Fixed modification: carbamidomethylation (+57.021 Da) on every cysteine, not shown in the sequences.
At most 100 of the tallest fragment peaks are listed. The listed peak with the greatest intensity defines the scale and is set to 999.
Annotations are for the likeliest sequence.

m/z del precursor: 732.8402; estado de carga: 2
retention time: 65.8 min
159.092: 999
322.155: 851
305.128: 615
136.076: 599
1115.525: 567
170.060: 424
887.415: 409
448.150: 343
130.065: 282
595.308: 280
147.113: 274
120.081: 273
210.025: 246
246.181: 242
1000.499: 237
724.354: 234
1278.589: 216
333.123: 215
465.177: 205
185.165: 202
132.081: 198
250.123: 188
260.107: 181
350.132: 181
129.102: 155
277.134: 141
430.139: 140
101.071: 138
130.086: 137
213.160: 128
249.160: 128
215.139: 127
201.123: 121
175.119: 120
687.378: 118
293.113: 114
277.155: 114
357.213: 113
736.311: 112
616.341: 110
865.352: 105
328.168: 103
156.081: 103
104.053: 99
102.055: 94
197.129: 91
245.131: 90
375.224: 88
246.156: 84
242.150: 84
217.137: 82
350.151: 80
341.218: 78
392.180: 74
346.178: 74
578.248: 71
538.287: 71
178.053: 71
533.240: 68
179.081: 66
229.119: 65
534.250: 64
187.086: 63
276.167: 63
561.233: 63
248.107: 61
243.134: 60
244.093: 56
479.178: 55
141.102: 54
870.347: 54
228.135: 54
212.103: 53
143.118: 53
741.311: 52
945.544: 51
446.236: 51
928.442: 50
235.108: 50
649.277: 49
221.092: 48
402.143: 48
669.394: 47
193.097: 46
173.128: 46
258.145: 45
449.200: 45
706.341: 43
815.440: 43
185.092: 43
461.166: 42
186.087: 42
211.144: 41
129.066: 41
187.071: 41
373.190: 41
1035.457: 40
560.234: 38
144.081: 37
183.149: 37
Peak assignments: 102.055: imm. E, 129.102: y(1)-H2O, 130.086: y(1)-NH3, 136.076: imm. Y, 147.113: y(1), 159.092: imm. W, 187.071: int. EG, 193.097: int. GY-CO, 201.123: int. DL-CO, 221.092: int. GY, 229.119: int. DL, 246.181: y(2), 249.160: int. LY-CO, 277.155: int. LY, 293.113: int. YE, 322.155: a(2), 350.132: int. YEG, 350.151: b(2), 357.213: y(3)-H2O, 375.224: y(3), 392.180: int. YDL, 449.200: int. GYEV, 465.177: b(3), 479.178: int. EGYE, 538.287: y(4), 595.308: y(5), 706.341: y(6)-H2O, 724.354: y(6), 887.415: y(7), 1000.499: y(8), 1115.525: y(9), 1278.589: y(10)
Proposed peptide: WYDLYEGYEVK
Confidence: secure, 99%
Theoretical neutral mass: 1463.6609 Da; Explained intensity: 49%; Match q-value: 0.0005; Protein: Glycosyl transferase family 1 domain-containing protein (PLOB_00045706, A0ABN8N6B5); Residues: 84-94; Organism: Porites lobata; Measured neutral mass: 1463.666 Da; Peptide ends: one end was not made by the enzyme

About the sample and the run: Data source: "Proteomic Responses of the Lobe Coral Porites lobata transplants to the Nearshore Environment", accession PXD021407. The sample analysed here came from Porites lobata. Experimental condition: material: coral fragment; extract: host S9 post-mitochondrial protein fraction, tryptic digest. Protease: trypsin. MS/MS on Q Exactive, fragmentation by HCD.